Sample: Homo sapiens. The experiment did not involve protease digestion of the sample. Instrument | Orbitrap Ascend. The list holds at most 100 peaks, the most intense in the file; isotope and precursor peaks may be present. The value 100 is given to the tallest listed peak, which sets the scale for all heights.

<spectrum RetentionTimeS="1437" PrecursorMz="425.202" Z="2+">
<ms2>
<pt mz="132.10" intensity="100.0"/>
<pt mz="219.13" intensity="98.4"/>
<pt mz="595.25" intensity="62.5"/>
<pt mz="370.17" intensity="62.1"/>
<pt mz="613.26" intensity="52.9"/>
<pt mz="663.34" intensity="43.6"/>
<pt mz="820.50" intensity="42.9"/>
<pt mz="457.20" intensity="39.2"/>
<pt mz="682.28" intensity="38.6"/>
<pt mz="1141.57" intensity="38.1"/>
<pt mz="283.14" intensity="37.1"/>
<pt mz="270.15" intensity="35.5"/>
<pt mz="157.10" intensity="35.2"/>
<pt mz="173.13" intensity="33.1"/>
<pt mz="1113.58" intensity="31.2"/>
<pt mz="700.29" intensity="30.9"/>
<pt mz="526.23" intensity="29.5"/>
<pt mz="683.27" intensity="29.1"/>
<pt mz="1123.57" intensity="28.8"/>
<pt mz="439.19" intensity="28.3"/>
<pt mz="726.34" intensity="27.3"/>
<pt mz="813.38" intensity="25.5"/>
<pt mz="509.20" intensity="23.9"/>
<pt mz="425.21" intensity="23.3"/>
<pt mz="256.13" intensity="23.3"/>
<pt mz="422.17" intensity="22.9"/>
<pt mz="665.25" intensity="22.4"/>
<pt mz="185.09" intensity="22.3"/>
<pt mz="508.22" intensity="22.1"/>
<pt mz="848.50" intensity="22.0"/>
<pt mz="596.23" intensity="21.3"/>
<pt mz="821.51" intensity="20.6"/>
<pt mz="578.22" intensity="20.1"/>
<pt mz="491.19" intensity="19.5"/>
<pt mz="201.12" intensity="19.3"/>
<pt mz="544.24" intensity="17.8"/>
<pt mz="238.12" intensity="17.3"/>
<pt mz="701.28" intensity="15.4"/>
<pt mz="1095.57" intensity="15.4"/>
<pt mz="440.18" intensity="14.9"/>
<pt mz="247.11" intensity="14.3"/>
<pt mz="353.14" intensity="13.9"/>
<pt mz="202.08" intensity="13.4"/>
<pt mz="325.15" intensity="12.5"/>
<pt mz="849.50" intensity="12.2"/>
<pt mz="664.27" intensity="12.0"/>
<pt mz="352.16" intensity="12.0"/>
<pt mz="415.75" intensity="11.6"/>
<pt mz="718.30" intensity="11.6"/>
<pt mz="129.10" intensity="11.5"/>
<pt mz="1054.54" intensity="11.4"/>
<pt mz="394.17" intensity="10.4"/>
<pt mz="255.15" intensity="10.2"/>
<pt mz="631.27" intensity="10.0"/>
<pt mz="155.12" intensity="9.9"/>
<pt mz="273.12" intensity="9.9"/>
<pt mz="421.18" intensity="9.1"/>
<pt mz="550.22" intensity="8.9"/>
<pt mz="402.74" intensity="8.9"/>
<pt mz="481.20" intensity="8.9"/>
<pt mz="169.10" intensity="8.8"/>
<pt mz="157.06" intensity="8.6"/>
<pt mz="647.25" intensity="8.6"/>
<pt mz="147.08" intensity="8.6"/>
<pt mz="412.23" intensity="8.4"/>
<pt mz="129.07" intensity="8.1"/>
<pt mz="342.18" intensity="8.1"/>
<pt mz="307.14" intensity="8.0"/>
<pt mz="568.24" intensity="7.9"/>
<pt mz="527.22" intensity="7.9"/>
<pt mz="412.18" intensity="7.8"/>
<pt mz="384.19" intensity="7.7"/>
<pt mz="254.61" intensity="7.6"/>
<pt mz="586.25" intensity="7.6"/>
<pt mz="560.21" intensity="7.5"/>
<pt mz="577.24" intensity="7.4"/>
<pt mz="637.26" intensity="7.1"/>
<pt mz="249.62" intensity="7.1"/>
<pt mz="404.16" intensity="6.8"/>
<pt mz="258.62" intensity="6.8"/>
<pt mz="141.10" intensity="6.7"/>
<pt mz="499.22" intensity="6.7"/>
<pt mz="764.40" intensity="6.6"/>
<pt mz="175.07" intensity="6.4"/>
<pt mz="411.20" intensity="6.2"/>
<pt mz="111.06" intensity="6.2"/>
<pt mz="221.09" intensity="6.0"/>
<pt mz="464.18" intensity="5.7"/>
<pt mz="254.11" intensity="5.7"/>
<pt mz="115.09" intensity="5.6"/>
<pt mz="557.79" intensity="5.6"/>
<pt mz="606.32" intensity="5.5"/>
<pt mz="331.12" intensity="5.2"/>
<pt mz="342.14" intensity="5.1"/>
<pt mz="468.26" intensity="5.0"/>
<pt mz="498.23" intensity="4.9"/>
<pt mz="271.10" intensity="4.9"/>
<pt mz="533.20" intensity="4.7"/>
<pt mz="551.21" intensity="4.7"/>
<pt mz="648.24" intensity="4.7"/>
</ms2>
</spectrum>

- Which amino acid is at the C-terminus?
  L/I, leucine or isoleucine.

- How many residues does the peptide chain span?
  9 residues.

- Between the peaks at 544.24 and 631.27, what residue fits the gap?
  A gap of 87.03 fits serine (S), residue mass 87.03.

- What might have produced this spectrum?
  SPANSSSSL
P(correct): 99%

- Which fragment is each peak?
  132.10: y1; 157.10: a2; 185.09: b2; 201.12: y2-H2O; 219.13: y2; 238.12: b3-H2O; 256.13: b3; 273.12: internal-ANS; 283.14: internal-PAN; 342.18: a4; 352.16: b4-H2O; 353.14: b4-NH3; 370.17: b4; 439.19: b5-H2O; 440.18: b5-NH3; 457.20: b5; 526.23: b6-H2O; 544.24: b6; 613.26: b7-H2O; 631.27: b7; 700.29: b8-H2O; 701.28: b8-NH3; 718.30: b8

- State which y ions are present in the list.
  y1 and y2.

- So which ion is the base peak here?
  At m/z 132.10: y1, corresponding to the last residue (L), charge 1+.

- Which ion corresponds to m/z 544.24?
  m/z: 544.24 | Ion: b6 | Description: the first 6 residues (SPANSS), charge 1+

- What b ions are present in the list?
  b2, b3, b4, b5, b6, b7 and b8.